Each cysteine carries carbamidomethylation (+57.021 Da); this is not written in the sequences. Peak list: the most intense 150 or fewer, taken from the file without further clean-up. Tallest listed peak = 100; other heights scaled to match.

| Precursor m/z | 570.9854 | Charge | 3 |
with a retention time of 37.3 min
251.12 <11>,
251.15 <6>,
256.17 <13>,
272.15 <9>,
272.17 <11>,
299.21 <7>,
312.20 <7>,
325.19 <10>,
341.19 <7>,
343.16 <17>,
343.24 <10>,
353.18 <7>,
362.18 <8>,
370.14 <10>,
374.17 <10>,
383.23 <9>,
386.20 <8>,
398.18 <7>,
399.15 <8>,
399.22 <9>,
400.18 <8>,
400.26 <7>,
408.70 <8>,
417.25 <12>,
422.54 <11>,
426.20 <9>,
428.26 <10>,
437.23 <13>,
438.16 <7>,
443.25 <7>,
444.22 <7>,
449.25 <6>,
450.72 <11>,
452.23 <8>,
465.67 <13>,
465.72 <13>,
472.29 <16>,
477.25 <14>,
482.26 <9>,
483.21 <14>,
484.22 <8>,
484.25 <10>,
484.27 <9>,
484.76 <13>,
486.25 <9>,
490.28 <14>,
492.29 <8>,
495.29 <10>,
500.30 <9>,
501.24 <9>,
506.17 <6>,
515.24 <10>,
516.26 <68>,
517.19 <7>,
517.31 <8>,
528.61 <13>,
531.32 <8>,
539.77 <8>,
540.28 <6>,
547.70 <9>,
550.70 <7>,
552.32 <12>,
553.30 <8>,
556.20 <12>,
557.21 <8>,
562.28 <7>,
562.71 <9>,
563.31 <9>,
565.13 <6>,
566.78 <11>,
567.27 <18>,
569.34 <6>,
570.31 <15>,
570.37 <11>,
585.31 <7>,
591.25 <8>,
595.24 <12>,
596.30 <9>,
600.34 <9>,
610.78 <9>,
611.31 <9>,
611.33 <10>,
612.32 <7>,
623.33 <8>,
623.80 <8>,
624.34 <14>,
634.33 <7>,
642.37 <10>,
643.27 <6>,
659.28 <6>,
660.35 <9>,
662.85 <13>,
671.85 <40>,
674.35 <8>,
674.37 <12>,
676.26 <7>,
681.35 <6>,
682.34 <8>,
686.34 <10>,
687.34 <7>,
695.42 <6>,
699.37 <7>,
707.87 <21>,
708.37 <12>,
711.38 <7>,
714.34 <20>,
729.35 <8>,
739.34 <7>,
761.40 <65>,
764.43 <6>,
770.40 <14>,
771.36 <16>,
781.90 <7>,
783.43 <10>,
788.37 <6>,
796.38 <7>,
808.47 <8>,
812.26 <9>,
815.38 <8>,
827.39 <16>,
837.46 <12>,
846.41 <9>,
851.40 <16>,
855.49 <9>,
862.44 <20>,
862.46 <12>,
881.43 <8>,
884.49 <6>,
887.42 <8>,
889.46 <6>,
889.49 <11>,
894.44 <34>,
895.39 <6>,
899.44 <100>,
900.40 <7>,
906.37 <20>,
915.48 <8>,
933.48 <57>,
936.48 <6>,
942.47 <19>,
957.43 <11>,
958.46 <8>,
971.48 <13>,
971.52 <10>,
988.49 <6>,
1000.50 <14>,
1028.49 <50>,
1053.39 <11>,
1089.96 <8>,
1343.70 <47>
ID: ALLAPITHGYMAVTPR, probability 90%
Modifications: none; Calculated monoisotopic mass: 1709.9287 Da; Bonds covered: 8 of 15; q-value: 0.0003; Protein: Outer membrane lipoprotein (CCNA_03806, A0A0H3CCK7); Neutral mass: 1709.934 Da; Residues whose order the peaks leave open: A1-A4, G9-Y10, M11-A12, V13-T14, P15-R16
Marked peaks: y2 = 272.17, y4 = 472.29, y9²⁺ = 516.26, y10²⁺ = 566.78, b12-H2O²⁺ = 611.33, y11²⁺ = 623.33, y12-H2O²⁺ = 662.85, y12²⁺ = 671.85, y6 = 674.37, b14-H2O²⁺ = 711.38, y8 = 894.44

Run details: Derived from Caulobacter vibrioides NA1000. Conditions of this sample: strain: NA1000; material: whole cells. Digestion enzyme: trypsin. Instrument: timsTOF Pro.